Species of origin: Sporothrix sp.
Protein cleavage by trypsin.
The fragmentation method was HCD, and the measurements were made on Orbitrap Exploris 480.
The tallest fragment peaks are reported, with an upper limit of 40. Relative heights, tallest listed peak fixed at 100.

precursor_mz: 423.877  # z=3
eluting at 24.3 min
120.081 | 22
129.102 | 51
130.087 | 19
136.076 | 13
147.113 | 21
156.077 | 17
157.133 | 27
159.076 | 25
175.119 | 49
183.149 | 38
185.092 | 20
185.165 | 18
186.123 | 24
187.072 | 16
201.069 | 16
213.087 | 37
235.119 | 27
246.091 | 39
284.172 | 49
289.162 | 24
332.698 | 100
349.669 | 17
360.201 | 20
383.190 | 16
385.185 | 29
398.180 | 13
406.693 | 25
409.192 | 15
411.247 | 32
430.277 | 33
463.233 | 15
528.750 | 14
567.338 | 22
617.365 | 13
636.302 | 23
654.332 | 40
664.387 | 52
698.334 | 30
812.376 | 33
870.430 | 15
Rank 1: MNVLNGGSHAGGR
Confidence: 99%
Not ruled out: none close
PTMs: none | Elemental formula: C50H84N20O17S | Share of listed intensity explained: 24% | Backbone bonds with an ion: 7 of 12 | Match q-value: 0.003 | Precursor neutral mass: 1268.609 Da | Cleavage: one end was not made by the enzyme
Identified fragments: y1 = 175.119; b2 = 246.091; y9 = 812.376; y8 = 698.334; y9++ = 406.693; y3 = 289.162; y4 = 360.201; y8++ = 349.669; y10++ = 463.233; y9-NH3++ = 398.180